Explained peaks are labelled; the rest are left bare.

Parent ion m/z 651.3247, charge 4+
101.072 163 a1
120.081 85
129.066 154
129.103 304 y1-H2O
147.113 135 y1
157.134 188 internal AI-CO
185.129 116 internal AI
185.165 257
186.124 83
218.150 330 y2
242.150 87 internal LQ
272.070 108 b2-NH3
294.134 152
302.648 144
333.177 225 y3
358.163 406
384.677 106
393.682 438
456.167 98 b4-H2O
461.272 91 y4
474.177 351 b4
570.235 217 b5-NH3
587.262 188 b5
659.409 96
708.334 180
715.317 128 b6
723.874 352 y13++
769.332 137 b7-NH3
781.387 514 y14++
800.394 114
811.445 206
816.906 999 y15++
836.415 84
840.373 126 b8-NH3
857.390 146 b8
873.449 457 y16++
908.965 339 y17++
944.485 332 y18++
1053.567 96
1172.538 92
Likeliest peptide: QC[Carbamidomethyl]ANLQAAIADAEQRGEMALKDAK, 0.99
Modifications: carbamidomethylation on C2; Elemental formula: C106H180N34O38S2; Calculated mass: 2601.2639 Da; Mass error: +2.2 ppm; Explained intensity: 69%; Stretches of unproven order: Q1-N4, A12-L20

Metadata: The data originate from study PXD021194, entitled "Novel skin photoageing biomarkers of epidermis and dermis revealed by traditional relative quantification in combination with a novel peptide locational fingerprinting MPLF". The biological material was derived from Homo sapiens. The sample: material: skin epidermis. Digestion enzyme: trypsin. The measurements used Q Exactive as the mass spectrometer and HCD for fragmentation.